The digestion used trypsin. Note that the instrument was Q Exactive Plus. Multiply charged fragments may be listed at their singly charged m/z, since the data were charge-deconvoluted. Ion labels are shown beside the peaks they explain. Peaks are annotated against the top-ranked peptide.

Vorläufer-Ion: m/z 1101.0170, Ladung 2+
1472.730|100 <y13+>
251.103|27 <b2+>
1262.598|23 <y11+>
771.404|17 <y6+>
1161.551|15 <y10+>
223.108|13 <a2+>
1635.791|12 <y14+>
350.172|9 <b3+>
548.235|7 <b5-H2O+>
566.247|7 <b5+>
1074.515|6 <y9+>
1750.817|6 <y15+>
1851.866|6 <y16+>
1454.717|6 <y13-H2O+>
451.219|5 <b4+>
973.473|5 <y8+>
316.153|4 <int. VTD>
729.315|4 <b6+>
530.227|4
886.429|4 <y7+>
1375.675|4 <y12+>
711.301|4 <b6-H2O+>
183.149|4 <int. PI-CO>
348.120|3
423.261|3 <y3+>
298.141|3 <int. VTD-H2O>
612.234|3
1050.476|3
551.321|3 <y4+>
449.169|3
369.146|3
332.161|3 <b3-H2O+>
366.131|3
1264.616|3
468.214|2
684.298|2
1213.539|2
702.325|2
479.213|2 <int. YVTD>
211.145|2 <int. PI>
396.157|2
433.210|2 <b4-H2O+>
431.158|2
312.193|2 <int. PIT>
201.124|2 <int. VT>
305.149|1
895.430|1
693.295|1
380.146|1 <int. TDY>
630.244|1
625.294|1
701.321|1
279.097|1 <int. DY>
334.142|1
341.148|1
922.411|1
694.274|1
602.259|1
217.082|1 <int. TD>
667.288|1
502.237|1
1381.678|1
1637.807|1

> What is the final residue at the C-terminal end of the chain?
Lysine, symbol K.

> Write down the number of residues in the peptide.
It contains 19 residues.

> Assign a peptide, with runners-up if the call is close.
SYVTDYPITSTSDGYQYLK (prob. 0.99)

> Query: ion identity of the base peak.
The identity of the m/z 1472.730 peak is y13+: the last 13 residues (PITSTSDGYQYLK), charge 1+.

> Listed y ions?
y3, y4, y6, y7, y8, y9, y10, y11, y12, y13, y14, y15 and y16.

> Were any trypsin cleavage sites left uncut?
No site was missed.